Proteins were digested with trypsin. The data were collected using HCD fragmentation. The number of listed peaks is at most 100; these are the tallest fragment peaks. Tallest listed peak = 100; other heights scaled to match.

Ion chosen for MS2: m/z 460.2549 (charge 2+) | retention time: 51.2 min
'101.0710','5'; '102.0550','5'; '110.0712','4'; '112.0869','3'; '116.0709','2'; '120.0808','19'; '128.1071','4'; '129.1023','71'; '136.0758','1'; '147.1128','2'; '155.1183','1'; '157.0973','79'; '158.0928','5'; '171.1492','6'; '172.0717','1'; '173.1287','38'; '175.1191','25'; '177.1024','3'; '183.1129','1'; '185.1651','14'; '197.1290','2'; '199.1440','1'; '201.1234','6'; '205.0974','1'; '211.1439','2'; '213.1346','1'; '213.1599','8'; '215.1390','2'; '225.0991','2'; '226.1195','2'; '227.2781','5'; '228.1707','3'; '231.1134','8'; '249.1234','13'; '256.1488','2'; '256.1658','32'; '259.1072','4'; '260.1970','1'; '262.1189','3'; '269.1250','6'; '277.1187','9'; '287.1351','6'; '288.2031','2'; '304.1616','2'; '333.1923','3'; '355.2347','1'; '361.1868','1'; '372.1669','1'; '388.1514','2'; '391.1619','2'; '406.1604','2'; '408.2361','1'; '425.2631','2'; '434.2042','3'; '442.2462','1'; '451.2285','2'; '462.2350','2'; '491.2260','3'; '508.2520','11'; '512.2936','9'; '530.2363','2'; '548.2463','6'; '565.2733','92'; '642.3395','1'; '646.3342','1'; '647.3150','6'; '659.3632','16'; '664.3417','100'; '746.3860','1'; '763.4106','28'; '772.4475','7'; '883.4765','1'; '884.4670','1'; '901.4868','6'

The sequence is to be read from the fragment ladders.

Given a precursor m/z of 460.2549 and a charge of 2+, the neutral mass equals 918.495 Da.

y ladder from the C-terminus, baseline water + proton = 19.018:
y1 175.1191: +156.1013 = R
y2 304.1616: +129.0425 = E
y3 451.2285: +147.0669 = F
y4 508.2520: +57.0235 = G
y5 565.2733: +57.0213 = G
y6 664.3417: +99.0684 = V
y7 763.4106: +99.0689 = V
What remains between the final y ion and the whole peptide (MH+)? 156.09 = perhaps R, or G + V (order unknown)

b ions in order from the N-terminus, measured from a proton (1.007):
b 157.0973: +156.0900 = perhaps R, or G + V (order unknown)
b 256.1658: +99.0685 = V
b 355.2347: +99.0689 = V

So far the sequence reads {156.0900}VVGGFER, with masses in place of the unread parts.

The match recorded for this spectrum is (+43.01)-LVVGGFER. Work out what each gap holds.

- (+43.01)-L: calculated 156.090, observed 156.0900
Calculated mass 918.492 Da; observed 918.495 Da.

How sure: 90%
Fragment annotation:
102.0550 → imm(E)
112.0869 → imm(R-NH3)
120.0808 → imm(F)
129.1023 → a1+
157.0973 → b1+
158.0928 → y1-NH3+
171.1492 → internal VV-CO
175.1191 → y1+
177.1024 → internal GF-CO
199.1440 → internal VV
205.0974 → internal GF
228.1707 → a2+
249.1234 → internal FE-CO
256.1658 → b2+
259.1072 → internal FE-H2O
262.1189 → internal GGF
277.1187 → internal FE
287.1351 → y2-NH3+
304.1616 → y2+
355.2347 → b3+
361.1868 → internal VGGF
391.1619 → internal GGFE
434.2042 → y3-NH3+
451.2285 → y3+
491.2260 → y4-NH3+
508.2520 → y4+
548.2463 → y5-NH3+
565.2733 → y5+
646.3342 → y6-H2O+
647.3150 → y6-NH3+
664.3417 → y6+
746.3860 → y7-NH3+
763.4106 → y7+